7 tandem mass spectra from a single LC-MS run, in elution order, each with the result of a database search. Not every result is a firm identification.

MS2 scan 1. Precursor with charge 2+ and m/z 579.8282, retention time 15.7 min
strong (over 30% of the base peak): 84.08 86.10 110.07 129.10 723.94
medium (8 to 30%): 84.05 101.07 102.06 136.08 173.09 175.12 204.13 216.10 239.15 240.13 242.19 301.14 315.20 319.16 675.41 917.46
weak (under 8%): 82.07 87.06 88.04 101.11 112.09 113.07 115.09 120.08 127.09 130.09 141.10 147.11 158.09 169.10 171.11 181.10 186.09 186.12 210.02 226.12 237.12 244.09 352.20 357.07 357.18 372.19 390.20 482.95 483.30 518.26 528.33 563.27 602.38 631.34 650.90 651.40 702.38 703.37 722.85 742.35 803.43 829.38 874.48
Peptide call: IKNTALGAAN[Deamidated]GK
Confidence: 0.98
Fragment annotation: imm. K-NH3 at 84.08; imm. L/I at 86.10; imm. N at 87.06; imm. K at 101.11; y1-H2O at 129.10; y1-NH3 at 130.09; y1 at 147.11; y2-H2O at 186.12; y2 at 204.13; b2 at 242.19; y3 at 319.16; y4-H2O at 372.19; y4 at 390.20; y6 at 518.26; y7 at 631.34; y8 at 702.38; y9 at 803.43

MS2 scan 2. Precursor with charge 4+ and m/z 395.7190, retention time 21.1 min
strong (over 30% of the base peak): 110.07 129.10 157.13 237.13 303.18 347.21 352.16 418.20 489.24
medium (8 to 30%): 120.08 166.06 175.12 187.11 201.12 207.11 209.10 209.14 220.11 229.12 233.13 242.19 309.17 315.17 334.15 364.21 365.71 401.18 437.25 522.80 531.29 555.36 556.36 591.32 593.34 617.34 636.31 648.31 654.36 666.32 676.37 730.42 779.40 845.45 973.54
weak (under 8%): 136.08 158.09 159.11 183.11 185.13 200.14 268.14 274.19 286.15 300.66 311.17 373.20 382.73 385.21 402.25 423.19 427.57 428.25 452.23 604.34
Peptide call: ALDVHAKDLKAN[Deamidated]GAR
Confidence: 0.99
Fragment annotation: imm. H at 110.07; a2 at 157.13; y1-NH3 at 158.09; y1 at 175.12; b2 at 185.13; int AK at 200.14; int HA at 209.10; int VH-CO at 209.14; int VH at 237.13; int LK at 242.19; y3-NH3 at 286.15; y6-NH3(2+) at 300.66; y3 at 303.18; y6(2+) at 309.17; int AKD at 315.17; int DVH at 352.16; y7(2+) at 365.71; y4-NH3 at 401.18; y4 at 418.20; y12(3+) at 427.57; int AKDL at 428.25; int HAKD at 452.23; y5 at 489.24; y10(2+) at 522.80; y11(2+) at 591.32; y6 at 617.34; y7 at 730.42; y8 at 845.45; y9 at 973.54

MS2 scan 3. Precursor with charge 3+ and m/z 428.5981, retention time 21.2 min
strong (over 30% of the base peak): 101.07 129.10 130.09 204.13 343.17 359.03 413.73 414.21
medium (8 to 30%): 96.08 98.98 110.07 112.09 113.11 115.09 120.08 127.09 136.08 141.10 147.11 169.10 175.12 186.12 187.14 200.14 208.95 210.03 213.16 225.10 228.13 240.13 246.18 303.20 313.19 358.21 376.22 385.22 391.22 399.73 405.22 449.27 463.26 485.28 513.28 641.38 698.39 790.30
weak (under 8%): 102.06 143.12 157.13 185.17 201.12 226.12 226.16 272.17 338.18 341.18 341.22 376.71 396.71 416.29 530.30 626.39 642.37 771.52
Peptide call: RADAVK[Carbamidomethyl]QVLVK
Confidence: 0.65
Fragment annotation: imm. Q at 101.07; imm. R-NH3 at 112.09; y1-H2O at 129.10; y1-NH3 at 130.09; y1 at 147.11; y2 at 246.18; b3 at 343.17; b7-NH3(2+) at 405.22; b7(2+) at 413.73; b4 at 414.21; b8(2+) at 463.26; a5 at 485.28; b5 at 513.28; b6 at 698.39

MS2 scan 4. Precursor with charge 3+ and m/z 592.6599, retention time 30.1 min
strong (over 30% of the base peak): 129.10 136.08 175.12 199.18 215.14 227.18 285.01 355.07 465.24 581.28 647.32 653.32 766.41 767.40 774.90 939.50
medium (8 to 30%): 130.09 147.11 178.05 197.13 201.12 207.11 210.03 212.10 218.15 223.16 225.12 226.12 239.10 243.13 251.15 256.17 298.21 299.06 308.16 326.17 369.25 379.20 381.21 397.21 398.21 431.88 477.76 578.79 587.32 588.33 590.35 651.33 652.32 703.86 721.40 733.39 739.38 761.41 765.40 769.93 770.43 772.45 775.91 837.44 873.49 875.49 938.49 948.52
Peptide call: LLAALHSDAPQTPRER selected as M+1
Confidence: 0.90
Fragment annotation: y1 at 175.12; a2 at 199.18; b2 at 227.18; b3 at 298.21; b4 at 369.25; y8(2+) at 477.76; y10(2+) at 578.79; y11(2+) at 647.32; y12(2+) at 703.86; y13(2+) at 739.38; y14(2+) at 774.90

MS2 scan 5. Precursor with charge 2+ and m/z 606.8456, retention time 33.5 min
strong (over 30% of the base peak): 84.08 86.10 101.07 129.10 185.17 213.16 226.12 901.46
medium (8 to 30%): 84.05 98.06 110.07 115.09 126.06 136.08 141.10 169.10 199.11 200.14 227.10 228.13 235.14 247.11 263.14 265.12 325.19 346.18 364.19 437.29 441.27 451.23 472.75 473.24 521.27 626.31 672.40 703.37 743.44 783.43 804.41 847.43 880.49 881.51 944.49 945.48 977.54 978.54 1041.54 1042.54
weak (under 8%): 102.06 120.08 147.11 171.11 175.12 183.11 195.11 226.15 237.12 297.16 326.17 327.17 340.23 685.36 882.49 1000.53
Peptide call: VLVPTQEAVQ[Deamidated]K
Confidence: 0.55
Next best: VLVPTQ[Deamidated]EAVQK (confidence 0.40)
Same sequence; the site is what is uncertain.
Fragment annotation, assuming the first: imm. E-H2O at 84.05; imm. K-NH3 at 84.08; imm. L/I at 86.10; imm. Q at 101.07; imm. E at 102.06; y1-H2O at 129.10; y1 at 147.11; a2 at 185.17; b2 at 213.16; int PTQ at 327.17; y8(2+) at 451.23; int PTQEAV at 626.31; y6 at 703.37; y7 at 804.41; y8 at 901.46; y9 at 1000.53

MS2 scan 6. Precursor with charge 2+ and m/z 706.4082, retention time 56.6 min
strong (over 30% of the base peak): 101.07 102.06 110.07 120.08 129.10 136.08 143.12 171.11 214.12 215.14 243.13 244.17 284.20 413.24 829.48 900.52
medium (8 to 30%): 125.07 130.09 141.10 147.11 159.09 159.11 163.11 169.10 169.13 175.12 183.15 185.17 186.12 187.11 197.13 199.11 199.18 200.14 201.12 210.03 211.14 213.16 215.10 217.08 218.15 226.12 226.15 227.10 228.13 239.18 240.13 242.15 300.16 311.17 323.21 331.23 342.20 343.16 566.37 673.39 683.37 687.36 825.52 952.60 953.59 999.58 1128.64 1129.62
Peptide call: AVLEVAGVQ[Deamidated]NVLAK
Confidence: 0.55
Next best: AVLEVAGVQN[Deamidated]VLAK (confidence 0.40)
Same sequence; the site is what is uncertain.
Fragment annotation, assuming the first: imm. E at 102.06; y1-H2O at 129.10; y1-NH3 at 130.09; a2 at 143.12; y1 at 147.11; b2 at 171.11; y2-H2O at 200.14; y2-NH3 at 201.12; y2 at 218.15; int VAG at 228.13; b3 at 284.20; int EVA at 300.16; y3 at 331.23; int VLE at 342.20; int VQ[Deamidated]N at 343.16; b4 at 413.24; y6 at 673.39; y8 at 829.48; y9 at 900.52; y10 at 999.58

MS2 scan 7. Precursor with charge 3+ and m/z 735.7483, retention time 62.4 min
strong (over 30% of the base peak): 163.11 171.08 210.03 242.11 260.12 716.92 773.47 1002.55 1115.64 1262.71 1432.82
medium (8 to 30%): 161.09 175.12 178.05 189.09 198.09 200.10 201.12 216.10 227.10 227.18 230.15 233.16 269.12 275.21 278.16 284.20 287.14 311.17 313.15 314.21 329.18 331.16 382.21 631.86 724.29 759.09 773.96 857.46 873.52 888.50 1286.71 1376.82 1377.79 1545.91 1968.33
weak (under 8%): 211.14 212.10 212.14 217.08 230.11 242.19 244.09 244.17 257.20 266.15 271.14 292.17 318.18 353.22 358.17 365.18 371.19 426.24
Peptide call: TSAAQSLIGLFLNDQELKKK selected as M+1
Confidence: 0.98
Fragment annotation: a2 at 161.09; b2-H2O at 171.08; b2 at 189.09; int QS-H2O at 198.09; int AQ at 200.10; int SL at 201.12; int SAA-H2O at 212.10; int QS at 216.10; int LI at 227.18; int SAA at 230.11; b3-H2O at 242.11; int LK at 242.19; int DQ at 244.09; y2-H2O at 257.20; b3 at 260.12; int AQS-H2O at 269.12; int AAQ at 271.14; y2 at 275.21; int LIG at 284.20; int AQS at 287.14; int QSL-H2O at 311.17; b4-H2O at 313.15; int SLI at 314.21; int GLF at 318.18; int QSL at 329.18; b4 at 331.16; int SAAQ at 358.17; int QEL at 371.19; y10(2+) at 631.86; y12(2+) at 716.92; y13(2+) at 773.47; y15(2+) at 873.52; y7 at 888.50; y8 at 1002.55; y9 at 1115.64; y10 at 1262.71; y12 at 1432.82; y13 at 1545.91

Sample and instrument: The digest was prepared with trypsin. Precursors were fragmented using HCD; instrument: Q Exactive HF.